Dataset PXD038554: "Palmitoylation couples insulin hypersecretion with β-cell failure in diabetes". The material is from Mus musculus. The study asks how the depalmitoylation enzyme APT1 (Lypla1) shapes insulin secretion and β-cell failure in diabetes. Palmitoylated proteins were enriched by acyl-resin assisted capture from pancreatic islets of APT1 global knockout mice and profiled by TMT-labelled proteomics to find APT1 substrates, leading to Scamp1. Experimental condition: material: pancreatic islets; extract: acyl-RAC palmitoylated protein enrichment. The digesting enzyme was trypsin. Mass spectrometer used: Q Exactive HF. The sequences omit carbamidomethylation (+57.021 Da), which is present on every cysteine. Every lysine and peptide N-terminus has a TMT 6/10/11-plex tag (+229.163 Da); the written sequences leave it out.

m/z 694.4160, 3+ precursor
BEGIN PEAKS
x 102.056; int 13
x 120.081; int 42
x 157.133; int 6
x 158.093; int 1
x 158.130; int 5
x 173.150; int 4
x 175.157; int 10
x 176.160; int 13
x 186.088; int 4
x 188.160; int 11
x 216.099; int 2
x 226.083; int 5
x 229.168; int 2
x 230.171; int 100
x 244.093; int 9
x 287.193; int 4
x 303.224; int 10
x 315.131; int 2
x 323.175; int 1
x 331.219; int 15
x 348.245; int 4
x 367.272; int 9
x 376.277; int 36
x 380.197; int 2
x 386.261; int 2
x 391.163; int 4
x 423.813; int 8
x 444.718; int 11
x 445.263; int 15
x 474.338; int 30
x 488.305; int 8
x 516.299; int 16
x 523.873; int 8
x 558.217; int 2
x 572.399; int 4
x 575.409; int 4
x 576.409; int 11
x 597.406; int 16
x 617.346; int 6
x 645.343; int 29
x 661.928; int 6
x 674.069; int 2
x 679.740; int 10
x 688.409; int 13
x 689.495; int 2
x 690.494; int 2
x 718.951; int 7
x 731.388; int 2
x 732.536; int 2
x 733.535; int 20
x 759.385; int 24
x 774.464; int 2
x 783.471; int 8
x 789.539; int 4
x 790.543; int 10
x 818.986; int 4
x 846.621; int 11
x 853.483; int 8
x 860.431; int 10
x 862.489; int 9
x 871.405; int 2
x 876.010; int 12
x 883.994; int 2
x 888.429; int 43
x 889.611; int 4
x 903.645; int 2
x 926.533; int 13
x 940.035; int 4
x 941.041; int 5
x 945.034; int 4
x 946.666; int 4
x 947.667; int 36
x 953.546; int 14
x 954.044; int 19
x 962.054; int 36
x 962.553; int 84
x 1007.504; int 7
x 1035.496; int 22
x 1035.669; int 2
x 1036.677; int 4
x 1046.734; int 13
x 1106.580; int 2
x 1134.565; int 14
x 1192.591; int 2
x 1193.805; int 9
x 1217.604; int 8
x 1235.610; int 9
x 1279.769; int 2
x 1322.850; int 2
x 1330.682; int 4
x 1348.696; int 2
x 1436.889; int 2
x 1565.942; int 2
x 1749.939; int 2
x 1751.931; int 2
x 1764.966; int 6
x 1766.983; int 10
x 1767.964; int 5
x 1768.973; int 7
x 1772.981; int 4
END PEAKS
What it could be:
1. TNAENEFVTIKK | firm
Intensity explained: 65%
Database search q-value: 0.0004
Precursor neutral mass: 2080.226 Da
Ion assignments:
102.056 E immonium
120.081 F immonium
158.093 internal NA-CO
186.088 internal NA
216.099 internal EN-CO
226.083 internal EN-H2O
230.171 cleaved tag
244.093 internal EN
303.224 a1
315.131 internal NAE
331.219 b1
367.272 y2 2+
376.277 y1
391.163 internal NEF
423.813 y3 2+
445.263 b2
474.338 y4 2+
488.305 a3
516.299 b3
523.873 y5 2+
572.399 internal TIK
597.406 y6 2+
617.346 a4
645.343 b4
661.928 y7 2+
688.409 precursor-H2O 3+
718.951 y8 2+
731.388 a5
733.535 y2
759.385 b5
774.464 y9-H2O 2+
783.471 y9 2+
818.986 y10 2+
846.621 y3
853.483 b11 2+
860.431 a6
871.405 b6-NH3
876.010 y11 2+
888.429 b6
947.667 y4
1007.504 a7
1035.496 b7
1046.734 y5
1134.565 b8
1193.805 y6
1217.604 b9-H2O
1235.610 b9
1322.850 y7
1330.682 b10-H2O
1348.696 b10
1436.889 y8
1565.942 y9